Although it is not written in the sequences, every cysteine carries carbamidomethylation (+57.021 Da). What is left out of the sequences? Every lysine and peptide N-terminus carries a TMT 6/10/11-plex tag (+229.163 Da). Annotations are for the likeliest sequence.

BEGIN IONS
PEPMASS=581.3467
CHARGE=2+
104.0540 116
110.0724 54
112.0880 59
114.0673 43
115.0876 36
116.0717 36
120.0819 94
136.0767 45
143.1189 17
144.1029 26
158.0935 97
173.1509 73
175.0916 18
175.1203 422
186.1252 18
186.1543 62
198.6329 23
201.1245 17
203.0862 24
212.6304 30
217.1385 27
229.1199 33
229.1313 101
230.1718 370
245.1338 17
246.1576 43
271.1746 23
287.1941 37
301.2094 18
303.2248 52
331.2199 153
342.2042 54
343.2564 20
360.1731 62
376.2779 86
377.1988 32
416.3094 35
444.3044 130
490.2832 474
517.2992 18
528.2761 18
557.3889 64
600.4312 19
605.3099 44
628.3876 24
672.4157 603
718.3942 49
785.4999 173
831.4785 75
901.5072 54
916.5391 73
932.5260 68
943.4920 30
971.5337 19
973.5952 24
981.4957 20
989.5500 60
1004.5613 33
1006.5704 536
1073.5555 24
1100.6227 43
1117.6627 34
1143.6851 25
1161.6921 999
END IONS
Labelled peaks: 175.1203: y1, 246.1576: y2, 377.1988: y3, 490.2832: y4, 605.3099: y5, 718.3942: y6, 831.4785: y7, 331.2199: b1, 444.3044: b2, 557.3889: b3, 672.4157: b4, 785.4999: b5, 916.5391: b6, 158.0935: y1-NH3, 229.1313: y2-NH3, 360.1731: y3-NH3, 303.2248: a1, 416.3094: a2, 1161.6921: parent, 175.0916: MA-CO internal, 201.1245: ID-CO internal, 203.0862: MA internal, 217.1385: IM-CO internal, 229.1199: ID internal, 245.1338: IM internal, 342.2042: IID internal, 104.0540: immonium M, 112.0880: immonium R-NH3, 230.1718: cleaved tag
Candidate: TIIDIMAR (99%)
Mods: only the fixed ones
Formula: C48[13C]4H93N12[15N]O14S
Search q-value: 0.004
Protein match: Phosphoglycerate kinase (pgk, Q0KE56)
Organism: Cupriavidus necator

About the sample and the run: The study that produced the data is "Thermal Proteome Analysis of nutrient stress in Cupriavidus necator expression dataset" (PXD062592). Organism(s): Cupriavidus necator H16. Sample conditions: strain: H16; material: cells. Digest: trypsin. Instrument used: Q Exactive. The software merged each recognised isotope cluster into one peak at charge 1.